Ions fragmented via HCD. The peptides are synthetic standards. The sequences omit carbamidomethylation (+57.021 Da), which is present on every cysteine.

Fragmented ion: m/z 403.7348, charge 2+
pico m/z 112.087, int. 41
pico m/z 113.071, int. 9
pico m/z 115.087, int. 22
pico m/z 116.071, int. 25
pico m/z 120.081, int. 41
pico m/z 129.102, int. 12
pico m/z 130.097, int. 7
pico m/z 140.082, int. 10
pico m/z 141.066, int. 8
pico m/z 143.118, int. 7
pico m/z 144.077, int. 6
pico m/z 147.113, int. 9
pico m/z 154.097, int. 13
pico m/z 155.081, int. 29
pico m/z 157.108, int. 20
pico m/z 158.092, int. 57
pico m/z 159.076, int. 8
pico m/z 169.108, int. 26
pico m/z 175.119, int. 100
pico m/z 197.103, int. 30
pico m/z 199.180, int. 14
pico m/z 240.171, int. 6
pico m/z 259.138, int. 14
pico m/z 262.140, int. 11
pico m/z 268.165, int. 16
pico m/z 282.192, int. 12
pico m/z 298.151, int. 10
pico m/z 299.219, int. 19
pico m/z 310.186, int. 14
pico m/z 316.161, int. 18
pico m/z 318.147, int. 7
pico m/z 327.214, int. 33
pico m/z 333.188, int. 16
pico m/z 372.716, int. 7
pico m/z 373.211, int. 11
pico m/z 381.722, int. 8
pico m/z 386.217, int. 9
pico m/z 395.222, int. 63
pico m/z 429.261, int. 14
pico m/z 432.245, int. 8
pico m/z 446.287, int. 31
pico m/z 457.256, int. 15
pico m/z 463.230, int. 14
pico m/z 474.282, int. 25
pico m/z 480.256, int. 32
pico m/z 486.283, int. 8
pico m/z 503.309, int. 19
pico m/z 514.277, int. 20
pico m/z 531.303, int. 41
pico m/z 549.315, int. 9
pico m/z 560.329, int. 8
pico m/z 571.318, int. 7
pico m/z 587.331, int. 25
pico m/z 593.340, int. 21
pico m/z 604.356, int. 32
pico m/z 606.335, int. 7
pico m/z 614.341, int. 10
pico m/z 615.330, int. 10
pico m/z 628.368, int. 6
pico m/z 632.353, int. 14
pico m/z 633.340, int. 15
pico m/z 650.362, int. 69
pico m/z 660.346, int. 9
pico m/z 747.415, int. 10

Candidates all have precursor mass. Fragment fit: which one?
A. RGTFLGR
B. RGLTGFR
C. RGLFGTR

RGLFGTR, labeled C. How many b and y ions does each candidate match? 4 for A, 6 for B and 9 for C.

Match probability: 0.99
Identified fragments: 112.09 Imm-R-17, 120.08 Imm-F, 141.07 internal GT-18, 157.11 y(1)-18, 158.09 y(1)-17, 159.08 internal GT, 175.12 y(1), 197.10 b(2)-17, 259.14 y(2)-17, 299.22 a(3), 310.19 b(3)-17, 316.16 y(3)-17, 327.21 b(3), 333.19 y(3), 395.22 parent-17(2+), 446.29 a(4), 457.26 b(4)-17, 463.23 y(4)-17, 474.28 b(4), 480.26 y(4), 503.31 a(5), 514.28 b(5)-17, 531.30 b(5), 593.34 y(5), 604.36 a(6), 614.34 b(6)-18, 615.33 b(6)-17, 632.35 b(6), 633.34 y(6)-17, 650.36 y(6)